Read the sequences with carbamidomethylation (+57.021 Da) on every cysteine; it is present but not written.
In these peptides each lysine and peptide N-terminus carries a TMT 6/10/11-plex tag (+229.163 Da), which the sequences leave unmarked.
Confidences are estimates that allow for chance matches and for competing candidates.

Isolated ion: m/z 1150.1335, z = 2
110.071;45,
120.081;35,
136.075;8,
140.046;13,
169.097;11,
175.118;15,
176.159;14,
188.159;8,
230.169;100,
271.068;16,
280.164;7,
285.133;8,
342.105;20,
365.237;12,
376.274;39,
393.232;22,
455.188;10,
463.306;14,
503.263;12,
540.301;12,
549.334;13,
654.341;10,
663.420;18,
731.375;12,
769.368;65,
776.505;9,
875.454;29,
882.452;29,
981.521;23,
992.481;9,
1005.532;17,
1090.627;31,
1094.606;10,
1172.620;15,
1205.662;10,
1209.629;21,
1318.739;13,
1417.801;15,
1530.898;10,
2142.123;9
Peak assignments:
m/z 120.081: immonium F
m/z 136.075: immonium Y
m/z 230.169: intact tag
m/z 365.237: a1
m/z 376.274: y1
m/z 393.232: b1
m/z 463.306: y2
m/z 540.301: b2
m/z 654.341: b3
m/z 663.420: y4
m/z 769.368: b4
m/z 776.505: y5
m/z 882.452: b5
m/z 981.521: b6
m/z 1090.627: y8
m/z 1094.606: b7
m/z 1205.662: y9
m/z 1209.629: b8
m/z 1318.739: y10
m/z 1417.801: y11
m/z 1530.898: y12
Possible sequences:
1. YFNDIVLDGQEILSSK | near certain, 99%
Modified residues: only the fixed ones
Chemical formula: C99[13C]8H169N21[15N]2O32
Precursor mass error: +0.5 ppm
Matched intensity: 64%
Bond coverage: 12 of 15
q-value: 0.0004
Organism: Nematostella vectensis
Order not fixed by the main ion series: G9-E11, L13-S14

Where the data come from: The sample was taken from Nematostella vectensis. Conditions of this sample: material: decellularized mesoglea (extracellular matrix). The protease here was trypsin. The instrument was Q Exactive.